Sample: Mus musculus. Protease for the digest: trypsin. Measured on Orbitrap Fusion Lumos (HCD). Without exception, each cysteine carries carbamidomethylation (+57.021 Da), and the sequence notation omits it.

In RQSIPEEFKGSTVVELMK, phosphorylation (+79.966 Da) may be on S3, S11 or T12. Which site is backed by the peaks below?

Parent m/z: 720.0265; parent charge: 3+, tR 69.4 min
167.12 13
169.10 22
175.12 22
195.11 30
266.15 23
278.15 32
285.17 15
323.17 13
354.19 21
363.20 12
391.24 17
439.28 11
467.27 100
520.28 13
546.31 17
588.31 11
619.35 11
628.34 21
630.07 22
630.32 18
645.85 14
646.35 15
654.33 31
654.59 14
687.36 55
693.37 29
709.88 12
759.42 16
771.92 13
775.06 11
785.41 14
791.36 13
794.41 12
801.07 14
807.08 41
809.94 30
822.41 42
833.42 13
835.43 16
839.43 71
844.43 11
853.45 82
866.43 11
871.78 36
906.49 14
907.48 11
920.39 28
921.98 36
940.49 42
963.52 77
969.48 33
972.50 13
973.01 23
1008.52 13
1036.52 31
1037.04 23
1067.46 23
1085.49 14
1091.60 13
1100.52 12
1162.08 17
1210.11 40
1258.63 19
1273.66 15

The site that agrees with b7+ at 920.39, y9+ at 963.52 and b8+ at 1067.46 is S3 and not S11. It is S3, and not T12, that fits b7+ at 920.39, y9+ at 963.52 and b8+ at 1067.46. S3 is the modified position, so the peptide reads RQS(ph)IPEEFKGSTVVELMK.

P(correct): 0.99
Fragment ions:
  278.15 y2+
  391.24 y3+
  520.28 y4+
  619.35 y5+
  906.49 y8+
  963.52 y9+
  1091.60 y10+
  546.31 y10++
  285.17 b2+
  791.36 b6+
  920.39 b7+
  1067.46 b8+
  354.19 b3-H3PO4+
  467.27 b4-H3PO4+
  693.37 b6-H3PO4+
  822.41 b7-H3PO4+
  969.48 b8-H3PO4+
  835.43 b15-H3PO4++
  687.36 parent-H3PO4+++